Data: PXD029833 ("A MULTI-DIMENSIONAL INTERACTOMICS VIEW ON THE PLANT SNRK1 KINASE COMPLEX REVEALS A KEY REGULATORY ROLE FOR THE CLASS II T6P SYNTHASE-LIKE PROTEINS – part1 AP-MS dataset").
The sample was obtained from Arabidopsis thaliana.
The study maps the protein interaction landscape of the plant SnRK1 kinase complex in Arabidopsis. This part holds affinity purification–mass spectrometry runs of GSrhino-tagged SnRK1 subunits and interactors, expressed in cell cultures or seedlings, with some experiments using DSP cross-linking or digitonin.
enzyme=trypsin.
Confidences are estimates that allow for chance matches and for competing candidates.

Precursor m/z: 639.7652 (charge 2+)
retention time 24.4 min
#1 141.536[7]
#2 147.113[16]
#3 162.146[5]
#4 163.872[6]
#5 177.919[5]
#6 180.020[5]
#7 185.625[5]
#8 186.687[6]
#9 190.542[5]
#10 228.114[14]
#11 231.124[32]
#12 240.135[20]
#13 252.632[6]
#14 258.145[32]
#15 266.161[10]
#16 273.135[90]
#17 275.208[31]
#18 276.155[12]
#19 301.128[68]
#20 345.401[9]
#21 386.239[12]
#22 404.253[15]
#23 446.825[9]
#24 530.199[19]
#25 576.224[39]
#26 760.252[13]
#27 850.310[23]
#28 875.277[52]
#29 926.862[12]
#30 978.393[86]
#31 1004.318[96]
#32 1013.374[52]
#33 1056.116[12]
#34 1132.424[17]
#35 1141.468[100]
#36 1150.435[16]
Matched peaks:
147.11  y1
275.21  y2
404.25  y3
978.39  y8
1141.47  y9
301.13  b2
530.20  b4
760.25  b6
875.28  b7
1004.32  b8
1132.42  b9
386.24  y3-18
273.14  a2
240.14  internal-EK-18
258.15  internal-EK
ID: HYNDDDDEKK
Conf.: 0.75
Other possibilities: HYDNDDDEKK (0.10)
More than one sequence is compatible with the scan.
Observed mass: 1277.516 Da